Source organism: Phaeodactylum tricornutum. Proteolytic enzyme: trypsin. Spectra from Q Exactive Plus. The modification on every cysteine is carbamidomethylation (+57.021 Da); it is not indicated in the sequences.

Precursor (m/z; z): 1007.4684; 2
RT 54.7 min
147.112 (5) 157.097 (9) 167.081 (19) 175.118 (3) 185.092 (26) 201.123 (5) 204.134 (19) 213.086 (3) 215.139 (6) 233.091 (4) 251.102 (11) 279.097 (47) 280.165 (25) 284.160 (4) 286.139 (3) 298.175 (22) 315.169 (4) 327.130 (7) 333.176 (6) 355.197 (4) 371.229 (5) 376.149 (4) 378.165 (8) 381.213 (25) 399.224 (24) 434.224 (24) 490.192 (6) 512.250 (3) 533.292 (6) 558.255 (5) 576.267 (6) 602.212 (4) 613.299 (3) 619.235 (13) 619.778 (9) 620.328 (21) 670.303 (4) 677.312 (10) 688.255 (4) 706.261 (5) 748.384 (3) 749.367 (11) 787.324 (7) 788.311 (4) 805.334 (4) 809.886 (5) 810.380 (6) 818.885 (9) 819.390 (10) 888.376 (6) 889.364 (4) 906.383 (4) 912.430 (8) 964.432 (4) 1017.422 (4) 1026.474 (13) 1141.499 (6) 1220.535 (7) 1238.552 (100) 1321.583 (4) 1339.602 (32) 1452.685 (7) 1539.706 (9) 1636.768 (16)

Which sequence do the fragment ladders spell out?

For the precursor at m/z 1007.4684 in charge state 2+, the neutral mass is 2012.922 Da.

y ladder (C-terminus first), start = water + proton (19.018):
y1 147.112: +128.094 = K
y2 204.134: +57.022 = G
y3 333.176: +129.042 = E
y4 434.224: +101.048 = T
y5 533.292: +99.068 = V
y6 620.328: +87.036 = S
y7 749.367: +129.039 = E
y8 912.430: +163.063 = Y
y9 1026.474: +114.044 = N
y10 1141.499: +115.025 = D
y11 1238.552: +97.053 = P
y12 1339.602: +101.050 = T
y13 1452.685: +113.083 = L/I
y14 1539.706: +87.021 = S
y15 1636.768: +97.062 = P
MH+ - last y ion: 377.16 = a stretch that the mass alone does not identify

From a start of one proton (1.007), the b ions read from the N-terminal end:
b2 279.097: +278.090 = a gap consistent with D + Y, or F + M, or M + M(+15.99)
b3 378.165: +99.068 = V

Sequence with mass gaps: [gap 278.090]VPSLTPDNYESVTEGK. L is written for L/I.

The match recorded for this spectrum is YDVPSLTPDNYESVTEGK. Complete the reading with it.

YD weighs 278.090, for the gap of 278.090.
Peptide mass: 2012.921 Da (calculated).

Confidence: confident
Fragment assignments: 147.11: y1, 157.10: int(PS-CO), 167.08: int(PS-H2O), 185.09: int(PS), 201.12: int(SL), 204.13: y2, 213.09: int(PD), 215.14: int(LT), 251.10: a2, 279.10: b2, 280.17: int(PSL-H2O), 284.16: int(VPS), 298.18: int(PSL), 315.17: y3-H2O, 327.13: int(PDN), 333.18: y3, 378.17: b3, 399.22: int(PSLT), 434.22: y4, 490.19: int(PDNY), 533.29: y5, 619.24: int(PDNYE), 619.78: y11++, 620.33: y6, 670.30: y12++, 749.37: y7, 809.89: y15-H2O++, 810.38: y15-NH3++, 818.89: y15++, 819.39: y15++ M+1, 912.43: y8, 1026.47: y9, 1141.50: y10, 1220.54: y11-H2O, 1238.55: y11, 1321.58: y12-H2O, 1339.60: y12, 1452.69: y13, 1539.71: y14, 1636.77: y15